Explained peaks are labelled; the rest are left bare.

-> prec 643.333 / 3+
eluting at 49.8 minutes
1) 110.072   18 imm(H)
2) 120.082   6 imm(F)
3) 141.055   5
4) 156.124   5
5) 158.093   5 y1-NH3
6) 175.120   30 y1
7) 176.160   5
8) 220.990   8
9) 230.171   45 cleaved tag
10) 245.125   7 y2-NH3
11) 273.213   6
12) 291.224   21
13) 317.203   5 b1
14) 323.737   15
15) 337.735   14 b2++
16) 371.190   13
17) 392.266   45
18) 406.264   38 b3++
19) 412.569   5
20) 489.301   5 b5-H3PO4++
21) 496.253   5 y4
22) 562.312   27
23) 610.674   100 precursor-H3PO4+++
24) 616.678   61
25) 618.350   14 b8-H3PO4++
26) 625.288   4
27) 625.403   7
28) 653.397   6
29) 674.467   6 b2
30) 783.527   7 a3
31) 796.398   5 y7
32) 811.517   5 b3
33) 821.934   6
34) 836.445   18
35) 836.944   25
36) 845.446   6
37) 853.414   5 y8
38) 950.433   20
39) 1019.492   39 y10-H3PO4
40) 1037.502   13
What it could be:
* [+229.1629]-SK[+229.1629]HPS[+79.9663]GSNVSFSR (prob. 99%)
Mods: a TMT 6/10/11-plex tag on the N-terminus, a TMT 6/10/11-plex tag on K2 and phosphorylation on S5; Calculated mass: 1926.9719 Da; Matched intensity: 53%; Protein match: Transmembrane protein 94 (Tmem94, Q7TSH8); Location: 513-525

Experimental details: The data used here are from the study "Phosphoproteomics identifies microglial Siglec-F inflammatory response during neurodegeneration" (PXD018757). Sampled organism(s): Mus musculus. Phosphoproteomics of mouse models of neurodegeneration (CK-p25, 5XFAD, Tau P301S) in hippocampus and cortex, compared with wild-type or control mice. TMT-multiplexed peptides were enriched for phosphotyrosine, MAPK/CDK substrate motifs or global phosphopeptides. Sample details: method: TMT labelled, phosphopeptide enrichment, LC-MS/MS. Digest: trypsin. Fragmentation was done with HCD.